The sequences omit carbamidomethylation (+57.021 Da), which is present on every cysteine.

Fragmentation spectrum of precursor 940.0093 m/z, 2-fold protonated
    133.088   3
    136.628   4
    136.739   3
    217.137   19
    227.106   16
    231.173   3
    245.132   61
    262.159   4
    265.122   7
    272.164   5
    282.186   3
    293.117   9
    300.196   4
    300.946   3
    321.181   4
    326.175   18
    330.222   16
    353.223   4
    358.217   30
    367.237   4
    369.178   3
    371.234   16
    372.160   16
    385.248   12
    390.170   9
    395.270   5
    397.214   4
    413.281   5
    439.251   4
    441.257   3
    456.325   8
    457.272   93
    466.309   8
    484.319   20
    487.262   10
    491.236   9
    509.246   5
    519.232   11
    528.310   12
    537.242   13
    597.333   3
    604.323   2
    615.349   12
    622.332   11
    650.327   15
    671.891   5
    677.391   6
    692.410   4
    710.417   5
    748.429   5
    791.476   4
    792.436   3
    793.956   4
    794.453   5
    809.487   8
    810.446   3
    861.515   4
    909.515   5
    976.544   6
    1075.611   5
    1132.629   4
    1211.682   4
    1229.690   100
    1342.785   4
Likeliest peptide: EYPFIPGVDIAGTVVSSK, near certain
Modified residues: none; Calculated mass: 1877.9775 Da; Error: +14.1 ppm; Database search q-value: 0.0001; Measured neutral mass: 1878.004 Da; Order taken from the database: E1-Y2, G12-V15, S16-K18
Peak annotations: y3 +SSK at 321.181, y7 at 677.391, y8 +A at 748.429, y9 +I at 861.515, y10 +D at 976.544, y11 +V at 1075.611, y12 +G at 1132.629, y13 +P at 1229.690, y13^2 at 615.349, y14 +I at 1342.785, y14^2 at 671.891, y16^2 +PF at 793.956, b2 +EY at 293.117, b3 +P at 390.170, b4 +F at 537.242, b5 +I at 650.327, y13-H2O at 1211.682, b3-H2O at 372.160, b4-H2O at 519.232, a2 at 265.122, a4 at 509.246, a5 at 622.332, int. TVV-H2O at 282.186, int. TVV at 300.196, int. PFI at 358.217, int. IPGV at 367.237, y16^2+i at 794.453

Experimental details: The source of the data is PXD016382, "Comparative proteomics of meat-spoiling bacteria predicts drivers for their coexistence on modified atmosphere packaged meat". Sample details: material: bacterial cells; medium: meat simulation medium; time: exponential growth phase. Digestion enzyme: trypsin. The instrument in this experiment was Q Exactive HF-X; ions were fragmented by HCD.